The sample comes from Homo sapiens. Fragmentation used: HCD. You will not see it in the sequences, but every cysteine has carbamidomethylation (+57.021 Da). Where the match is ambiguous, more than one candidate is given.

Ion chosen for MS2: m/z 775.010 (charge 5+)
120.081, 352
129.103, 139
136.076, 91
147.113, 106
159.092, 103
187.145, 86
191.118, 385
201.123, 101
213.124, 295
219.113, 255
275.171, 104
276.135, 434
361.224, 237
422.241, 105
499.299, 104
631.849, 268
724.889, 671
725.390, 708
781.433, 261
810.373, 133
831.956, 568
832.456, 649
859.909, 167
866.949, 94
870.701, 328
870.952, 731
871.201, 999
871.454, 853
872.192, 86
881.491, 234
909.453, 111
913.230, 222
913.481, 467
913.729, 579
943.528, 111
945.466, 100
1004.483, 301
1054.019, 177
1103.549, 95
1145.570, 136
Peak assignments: imm(F) 120.081 | y1-H2O 129.103 | imm(Y) 136.076 | y1 147.113 | imm(W) 159.092 | y2-NH3 201.123 | y3 275.171 | int. AFG 276.135 | y4 422.241 | y11++ 631.849 | y12++ 724.889 | y12++ isotope 725.390 | y13++ 781.433 | y14++ 831.956 | y14++ isotope 832.456 | y15++ 881.491 | y9 943.528
Candidates: {"DFGLARAFGIPVRCYSAEVVTLWYRPPDVLFGAK": 0.90}
PTMs: only the fixed ones
Cleavages seen: 9 of 33
Source protein: Cyclin-dependent kinase 5 (CDK5, Q00535)
Protein's organism: Homo sapiens
Measured neutral mass: 3870.014 Da
Residues the ladder does not order: D1-V19, Y24-R25, P26-L30, G32-A33